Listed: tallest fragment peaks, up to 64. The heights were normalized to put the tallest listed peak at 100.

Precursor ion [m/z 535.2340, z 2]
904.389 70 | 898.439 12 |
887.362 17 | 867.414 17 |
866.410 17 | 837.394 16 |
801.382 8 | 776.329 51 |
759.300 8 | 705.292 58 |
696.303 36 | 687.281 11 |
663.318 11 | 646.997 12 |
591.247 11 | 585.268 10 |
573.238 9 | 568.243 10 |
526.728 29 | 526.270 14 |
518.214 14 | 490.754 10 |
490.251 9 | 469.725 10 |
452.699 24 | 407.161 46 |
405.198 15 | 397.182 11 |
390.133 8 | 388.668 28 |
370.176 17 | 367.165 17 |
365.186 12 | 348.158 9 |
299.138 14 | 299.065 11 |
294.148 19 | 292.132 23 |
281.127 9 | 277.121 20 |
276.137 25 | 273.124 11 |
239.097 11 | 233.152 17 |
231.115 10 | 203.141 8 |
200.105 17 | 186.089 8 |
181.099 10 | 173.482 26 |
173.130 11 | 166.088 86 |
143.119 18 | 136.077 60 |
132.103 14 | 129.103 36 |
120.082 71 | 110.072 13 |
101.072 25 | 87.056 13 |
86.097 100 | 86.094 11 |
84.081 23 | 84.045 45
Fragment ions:
84.045	imm. Q-NH3
87.056	imm. N
101.072	imm. Q
120.082	imm. F
136.077	imm. Y
166.088	y1
186.089	int NA
200.105	int AQ
273.124	int SNA
276.137	y2-H2O
277.121	y2-NH3
281.127	int PSN-H2O
292.132	b2
294.148	y2
299.138	int PSN
348.158	y3-NH3
365.186	y3
370.176	int PSNA
390.133	b3-NH3
407.161	b3
526.728	parent-NH3 2+
573.238	b5-H2O
591.247	b5
663.318	y6
687.281	b6-H2O
705.292	b6
759.300	b7-NH3
776.329	b7
887.362	b8-NH3
904.389	b8
Interpretation: YQDPSNAQF
How sure: 0.99
Modified residues: none; Elemental formula: C47H64N12O17; Calculated mass: 1068.4512 Da; Intensity explained: 57%; Cleavages seen: 6 of 8; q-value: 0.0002; Neutral mass: 1068.453 Da

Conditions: Taxon: Homo sapiens. Experimental condition: run type: fraction series; strain: SK-N-MC expressing HLA-A*02:01; material: cells; health: Ewing sarcoma; treatment: interferon gamma; dose: 100 IU/mL; time: 24 h; extract: HLA class I peptides (bb7.2 immunoprecipitation); fraction: 3. Proteolytic digestion was not part of the sample preparation. Tandem mass spectra were obtained on Orbitrap Fusion by means of HCD fragmentation.